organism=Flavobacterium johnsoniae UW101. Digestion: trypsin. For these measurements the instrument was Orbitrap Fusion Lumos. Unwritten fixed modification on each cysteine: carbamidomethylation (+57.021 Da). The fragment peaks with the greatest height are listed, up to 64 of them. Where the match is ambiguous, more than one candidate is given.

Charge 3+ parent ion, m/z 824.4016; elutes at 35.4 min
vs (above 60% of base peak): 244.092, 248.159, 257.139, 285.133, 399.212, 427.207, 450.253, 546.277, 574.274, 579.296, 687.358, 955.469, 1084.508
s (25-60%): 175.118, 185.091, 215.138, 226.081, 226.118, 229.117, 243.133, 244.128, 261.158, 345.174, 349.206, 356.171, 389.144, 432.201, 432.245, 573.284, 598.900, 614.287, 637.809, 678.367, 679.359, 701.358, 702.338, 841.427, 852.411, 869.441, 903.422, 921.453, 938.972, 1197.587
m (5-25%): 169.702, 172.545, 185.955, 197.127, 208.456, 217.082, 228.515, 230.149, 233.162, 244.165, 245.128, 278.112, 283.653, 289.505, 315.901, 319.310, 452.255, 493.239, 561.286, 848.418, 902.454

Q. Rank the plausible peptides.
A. AAFHFLTDKNEIENYVETTTK
Certainty: very strong

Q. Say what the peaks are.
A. 574.274 b5; 579.296 y5; 1084.508 y9; 450.253 y4; 546.277 a5; 427.207 b4; 399.212 a4; 955.469 y8; 687.358 b6; 248.159 y2; 349.206 y3; 678.367 y6; 1197.587 y10; 356.171 int. AFH; 841.427 y7; 573.284 b10 2+; 432.201 int. FHF; 637.809 b11 2+; 345.174 int. TDK; 432.245 y4-H2O; 230.149 y2-H2O; 561.286 y5-H2O

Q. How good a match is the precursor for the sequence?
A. Taking 824.4078 as the calculated m/z, the error equals -7.5 ppm.

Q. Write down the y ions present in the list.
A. y2, y3, y4, y5, y6, y7, y8, y9 and y10.

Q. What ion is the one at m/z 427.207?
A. Assignment for m/z 427.207: b4, i.e. the first 4 residues (AAFH), charge 1+.